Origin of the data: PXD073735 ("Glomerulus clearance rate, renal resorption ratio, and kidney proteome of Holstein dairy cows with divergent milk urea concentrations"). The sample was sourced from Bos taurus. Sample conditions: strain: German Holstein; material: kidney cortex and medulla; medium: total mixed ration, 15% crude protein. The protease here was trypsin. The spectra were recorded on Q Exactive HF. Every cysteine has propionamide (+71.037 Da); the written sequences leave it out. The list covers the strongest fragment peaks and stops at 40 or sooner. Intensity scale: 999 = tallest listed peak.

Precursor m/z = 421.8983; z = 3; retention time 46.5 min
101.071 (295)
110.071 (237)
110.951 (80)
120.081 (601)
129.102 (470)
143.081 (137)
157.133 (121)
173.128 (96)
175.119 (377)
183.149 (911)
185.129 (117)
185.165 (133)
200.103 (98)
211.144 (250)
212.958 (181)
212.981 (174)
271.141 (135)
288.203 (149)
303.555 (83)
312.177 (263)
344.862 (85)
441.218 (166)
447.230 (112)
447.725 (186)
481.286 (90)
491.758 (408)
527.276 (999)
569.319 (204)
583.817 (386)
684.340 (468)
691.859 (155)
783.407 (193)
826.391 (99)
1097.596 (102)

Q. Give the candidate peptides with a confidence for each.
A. PIAAQVDKEHR (secure, 99%)

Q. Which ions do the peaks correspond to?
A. 101.071 is Imm-Q; 110.071 is Imm-H; 143.081 is internal AA; 157.133 is internal IA-CO; 175.119 is y1; 183.149 is a2; 185.129 is internal IA; 200.103 is internal AQ; 211.144 is b2; 271.141 is internal AAQ; 312.177 is y2; 441.218 is y3; 447.230 is y7-H2O(2+); 447.725 is y7-NH3(2+); 491.758 is y8(2+); 527.276 is y9(2+); 569.319 is y4; 583.817 is y10(2+); 684.340 is y5; 783.407 is y6

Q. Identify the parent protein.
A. Short-chain specific acyl-CoA dehydrogenase, mitochondrial (ACADS, Q3ZBF6), residues 55 to 65.